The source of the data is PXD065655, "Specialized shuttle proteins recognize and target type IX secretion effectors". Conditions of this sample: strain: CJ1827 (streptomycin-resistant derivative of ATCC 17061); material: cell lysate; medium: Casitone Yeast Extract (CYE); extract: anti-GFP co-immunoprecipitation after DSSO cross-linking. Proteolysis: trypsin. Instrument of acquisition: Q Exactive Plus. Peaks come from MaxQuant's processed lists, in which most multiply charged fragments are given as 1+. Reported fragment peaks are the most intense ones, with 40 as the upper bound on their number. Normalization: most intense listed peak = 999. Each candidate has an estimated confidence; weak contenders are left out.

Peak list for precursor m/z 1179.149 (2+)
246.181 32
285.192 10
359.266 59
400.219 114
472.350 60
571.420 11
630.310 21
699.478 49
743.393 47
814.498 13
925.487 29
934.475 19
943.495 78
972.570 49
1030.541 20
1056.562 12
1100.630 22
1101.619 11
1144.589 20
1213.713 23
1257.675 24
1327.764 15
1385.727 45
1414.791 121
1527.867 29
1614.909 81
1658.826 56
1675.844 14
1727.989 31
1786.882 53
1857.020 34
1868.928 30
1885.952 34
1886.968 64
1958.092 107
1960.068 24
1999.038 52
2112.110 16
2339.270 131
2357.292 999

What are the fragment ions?
y_2 +VK	246.181
y_3 +L	359.266
y_4 +L	472.350
y_5 +V	571.420
y_6 +Q	699.478
y_7 +D	814.498
y_9 +SA	972.570
y_10 +Q	1100.630
y_11 +L	1213.713
y_12 +N	1327.764
y_13 +S	1414.791
y_14 +I	1527.867
y_15 +S	1614.909
y_16 +L	1727.989
y_17 +E	1857.020
y_18 +T	1958.092
b_3 +KVG	285.192
b_4 +N[Deamidated]	400.219
b_6 +TE	630.310
b_7 +L	743.393
b_10 +SIS	1030.541
b_11 +N	1144.589
b_12 +L	1257.675
b_13 +Q	1385.727
b_16 +SAD	1658.826
b_17 +Q	1786.882
b_18 +V	1885.952
b_19 +L	1999.038
b_20 +L	2112.110
b_20^2	1056.562
b_18-NH3	1868.928
b_18-H2O^2	934.475
p	2357.292
b_18 13C	1886.968

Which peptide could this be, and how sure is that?
1. KVGN[Deamidated]TELSISNLQSADQVLLVK, 0.99

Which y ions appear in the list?
y2, y3, y4, y5, y6, y7, y9, y10, y11, y12, y13, y14, y15, y16, y17 and y18.